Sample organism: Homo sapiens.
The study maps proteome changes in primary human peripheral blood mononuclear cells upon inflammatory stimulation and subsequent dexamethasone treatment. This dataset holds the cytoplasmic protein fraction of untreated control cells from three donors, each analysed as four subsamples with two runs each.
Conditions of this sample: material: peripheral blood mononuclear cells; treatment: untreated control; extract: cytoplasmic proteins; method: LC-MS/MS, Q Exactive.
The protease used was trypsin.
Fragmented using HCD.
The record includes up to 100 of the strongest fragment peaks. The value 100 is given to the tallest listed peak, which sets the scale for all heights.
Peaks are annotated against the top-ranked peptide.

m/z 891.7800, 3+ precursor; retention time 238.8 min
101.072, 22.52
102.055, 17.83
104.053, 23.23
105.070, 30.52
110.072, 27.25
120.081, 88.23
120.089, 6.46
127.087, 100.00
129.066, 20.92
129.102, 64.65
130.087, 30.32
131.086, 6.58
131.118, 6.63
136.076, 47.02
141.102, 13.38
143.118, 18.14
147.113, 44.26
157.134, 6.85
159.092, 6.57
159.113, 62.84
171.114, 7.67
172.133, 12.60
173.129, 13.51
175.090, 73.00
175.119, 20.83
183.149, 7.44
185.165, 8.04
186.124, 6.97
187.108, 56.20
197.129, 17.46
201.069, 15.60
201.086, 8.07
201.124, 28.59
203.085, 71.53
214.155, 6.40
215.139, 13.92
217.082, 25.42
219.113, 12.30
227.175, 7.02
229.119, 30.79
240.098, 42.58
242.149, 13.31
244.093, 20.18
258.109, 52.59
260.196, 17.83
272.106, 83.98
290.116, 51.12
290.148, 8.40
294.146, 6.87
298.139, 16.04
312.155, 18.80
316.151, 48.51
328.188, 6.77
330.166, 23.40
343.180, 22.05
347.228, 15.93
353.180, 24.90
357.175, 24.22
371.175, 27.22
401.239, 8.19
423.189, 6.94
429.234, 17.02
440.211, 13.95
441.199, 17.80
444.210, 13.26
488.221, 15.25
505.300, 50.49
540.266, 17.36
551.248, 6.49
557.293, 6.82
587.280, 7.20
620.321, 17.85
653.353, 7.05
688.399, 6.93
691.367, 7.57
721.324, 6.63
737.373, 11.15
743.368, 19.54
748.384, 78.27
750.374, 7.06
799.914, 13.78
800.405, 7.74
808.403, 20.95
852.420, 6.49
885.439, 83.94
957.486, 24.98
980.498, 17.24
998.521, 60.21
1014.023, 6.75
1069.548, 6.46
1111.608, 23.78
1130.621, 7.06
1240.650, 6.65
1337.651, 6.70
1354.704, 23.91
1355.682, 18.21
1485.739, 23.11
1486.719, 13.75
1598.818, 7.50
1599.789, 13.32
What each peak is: 101.07 imm. Q, 102.06 imm. E, 104.05 imm. M, 110.07 imm. H, 129.07 int GA, 129.10 y1-H2O, 130.09 y1-NH3, 147.11 y1, 159.11 int SV-CO, 173.13 int SI-CO, 175.09 a2, 187.11 int SV, 197.13 int LT-H2O, 201.12 int SI, 203.09 b2, 214.16 int QL-CO, 215.14 int LT, 217.08 int TD, 227.18 int IL, 229.12 int VE, 240.10 int EQ-H2O, 242.15 int QL, 244.09 int NE, 258.11 int EQ, 260.20 y2, 272.11 b3-H2O, 290.12 b3, 298.14 int SVE-H2O, 312.16 int LTD-H2O, 316.15 int SVE, 328.19 int DVL, 330.17 int LTD, 347.23 y3, 357.18 int VEQ, 371.18 b4-H2O, 429.23 int LTDV, 444.21 int SVEQ, 505.30 y5, 620.32 y6, 691.37 y7, 743.37 y14(2+), 748.38 y8, 799.91 y15(2+), 885.44 y9, 957.49 y18(2+), 998.52 y10, 1014.02 y19(2+), 1069.55 y20-NH3(2+), 1111.61 y11, 1240.65 y12, 1337.65 y13-NH3, 1354.70 y13, 1485.74 y14, 1598.82 y15
Best hit: AMSVEQLTDVLMNEILHGADGTSIK as its M+1 isotope
Confidence in the match: 90%
Molecular formula: C113H190N30O40S2
Intensity explained: 69%
Species: Homo sapiens
Neutral mass: 2672.318 Da (M+1 peak)
Order not fixed by the main ion series: A1-M2, V4-Q6, T8-V10, G21-T22